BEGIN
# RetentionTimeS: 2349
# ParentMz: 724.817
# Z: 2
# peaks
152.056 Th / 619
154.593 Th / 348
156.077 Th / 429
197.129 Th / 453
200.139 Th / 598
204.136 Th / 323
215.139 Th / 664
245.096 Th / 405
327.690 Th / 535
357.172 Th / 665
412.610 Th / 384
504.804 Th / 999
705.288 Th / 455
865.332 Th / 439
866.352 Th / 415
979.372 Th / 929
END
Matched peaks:
* 979.372 = y8
* 357.172 = b3
* 215.139 = a2
* 705.288 = y6
* 865.332 = y7
Putative IDs: {"EINLNC[Carbamidomethyl]GC[Carbamidomethyl]PSER": "fairly high"}
Mods: carbamidomethylation on C6 and carbamidomethylation on C8
Monoisotopic mass: 1447.6184 Da
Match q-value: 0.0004
Protein: tRNA-dihydrouridine(20/20a) synthase (dus, Q1LLV8)
Organism: Cupriavidus metallidurans
Neutral mass: 1447.619 Da
Residues the ladder does not order: E1-N3, G7-R12

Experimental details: The sample was sourced from Cupriavidus metallidurans CH34. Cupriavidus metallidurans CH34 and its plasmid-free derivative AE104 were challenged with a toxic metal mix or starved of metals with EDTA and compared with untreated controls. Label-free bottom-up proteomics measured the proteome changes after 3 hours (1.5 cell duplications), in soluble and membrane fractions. Experimental condition: medium: Tris-buffered mineral salt medium with sodium gluconate. Digestion: trypsin. Mass spectrometer: Orbitrap Exploris 480. Fragmentation method: HCD.